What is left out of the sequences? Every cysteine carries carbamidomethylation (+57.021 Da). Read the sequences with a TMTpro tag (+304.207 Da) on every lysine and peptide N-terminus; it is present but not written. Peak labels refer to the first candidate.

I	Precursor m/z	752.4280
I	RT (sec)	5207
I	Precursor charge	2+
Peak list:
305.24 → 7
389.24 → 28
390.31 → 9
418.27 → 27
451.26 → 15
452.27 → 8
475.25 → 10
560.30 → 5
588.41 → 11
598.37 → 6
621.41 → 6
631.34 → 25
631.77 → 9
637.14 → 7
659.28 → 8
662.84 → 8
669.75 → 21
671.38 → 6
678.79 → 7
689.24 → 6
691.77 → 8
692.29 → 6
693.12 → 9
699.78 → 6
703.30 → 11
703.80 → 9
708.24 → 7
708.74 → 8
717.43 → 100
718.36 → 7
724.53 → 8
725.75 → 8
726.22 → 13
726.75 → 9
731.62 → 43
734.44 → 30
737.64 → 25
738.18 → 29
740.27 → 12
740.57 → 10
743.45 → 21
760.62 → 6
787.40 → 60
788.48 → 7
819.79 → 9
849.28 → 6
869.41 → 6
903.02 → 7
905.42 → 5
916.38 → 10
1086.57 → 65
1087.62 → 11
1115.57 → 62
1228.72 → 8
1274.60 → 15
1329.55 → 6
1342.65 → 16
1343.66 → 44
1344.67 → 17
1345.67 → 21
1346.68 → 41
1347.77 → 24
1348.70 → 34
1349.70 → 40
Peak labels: y3+ = 389.24 | y6+ = 787.40 | y7+ = 916.38 | y9+ = 1086.57 | b1+ = 418.27 | b2+ = 475.25 | b3+ = 588.41 | b4+ = 717.43 | b7+ = 1115.57 | b8+ = 1228.72 | a3+ = 560.30 | parent-H2O++ = 743.45 | b4+ isotope = 718.36 | y6+ isotope = 788.48 | y9+ isotope = 1087.62
Proposed sequence: LGLEPWDITR
Chance of being right: 0.99
Mods: only the fixed ones
Elemental formula: C63[13C]7H111N15[15N]2O19
Theoretical neutral mass: 1502.8418 Da
Precursor mass error: -0.2 ppm
Backbone bonds with an ion: 6 of 9
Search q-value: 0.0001
Precursor neutral mass: 1502.841 Da

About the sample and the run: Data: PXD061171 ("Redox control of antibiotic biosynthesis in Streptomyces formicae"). The sample is from Streptomyces formicae. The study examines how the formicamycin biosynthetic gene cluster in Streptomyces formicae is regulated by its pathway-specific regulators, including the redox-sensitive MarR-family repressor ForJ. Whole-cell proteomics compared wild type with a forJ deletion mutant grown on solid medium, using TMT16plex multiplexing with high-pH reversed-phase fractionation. Sample details: material: whole-cell biomass; medium: SFM agar; time: 5 days growth. Digestion: trypsin. Fragmentation was carried out by CID, with Orbitrap Eclipse as the instrument. MS2 resolution: low (0.5 m/z tolerance).